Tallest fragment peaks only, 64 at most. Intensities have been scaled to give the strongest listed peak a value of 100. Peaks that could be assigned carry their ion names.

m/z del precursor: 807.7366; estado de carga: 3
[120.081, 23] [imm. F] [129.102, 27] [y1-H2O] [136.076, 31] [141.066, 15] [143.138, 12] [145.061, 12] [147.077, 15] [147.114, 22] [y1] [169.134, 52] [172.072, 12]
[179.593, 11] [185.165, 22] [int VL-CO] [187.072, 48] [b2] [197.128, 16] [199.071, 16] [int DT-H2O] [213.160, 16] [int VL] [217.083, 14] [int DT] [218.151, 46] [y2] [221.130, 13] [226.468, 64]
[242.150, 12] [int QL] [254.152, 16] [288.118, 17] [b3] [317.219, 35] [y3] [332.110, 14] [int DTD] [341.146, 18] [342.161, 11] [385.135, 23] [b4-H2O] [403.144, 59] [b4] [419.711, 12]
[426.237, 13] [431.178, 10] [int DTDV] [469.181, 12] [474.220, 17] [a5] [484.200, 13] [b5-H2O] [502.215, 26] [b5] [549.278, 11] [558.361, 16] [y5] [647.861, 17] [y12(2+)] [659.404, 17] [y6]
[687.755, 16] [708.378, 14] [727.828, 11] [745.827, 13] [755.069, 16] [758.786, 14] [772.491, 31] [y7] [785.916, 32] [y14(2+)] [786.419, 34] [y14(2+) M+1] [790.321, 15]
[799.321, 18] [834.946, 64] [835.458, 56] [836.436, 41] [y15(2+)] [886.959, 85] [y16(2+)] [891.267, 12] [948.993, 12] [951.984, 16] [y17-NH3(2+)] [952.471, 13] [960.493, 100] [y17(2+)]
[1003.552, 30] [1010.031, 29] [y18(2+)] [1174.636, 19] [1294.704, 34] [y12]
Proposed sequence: ADTDVFTTFEGDNHVLTQLVAK, 99%
Modifications: none | Precursor error: +0.8 ppm | Matched intensity: 58% | Backbone bonds with an ion: 14 of 21 | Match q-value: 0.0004

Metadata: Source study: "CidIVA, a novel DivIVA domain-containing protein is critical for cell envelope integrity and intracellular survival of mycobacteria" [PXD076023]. Recorded for this sample: organism: Mycobacterium smegmatis; material: cell lysate immunoprecipitate; treatment: anti-FLAG pull-down; time: 12 h growth. The peptides result from digestion with trypsin. Spectra were acquired by HCD fragmentation; the instrument was orbitrap.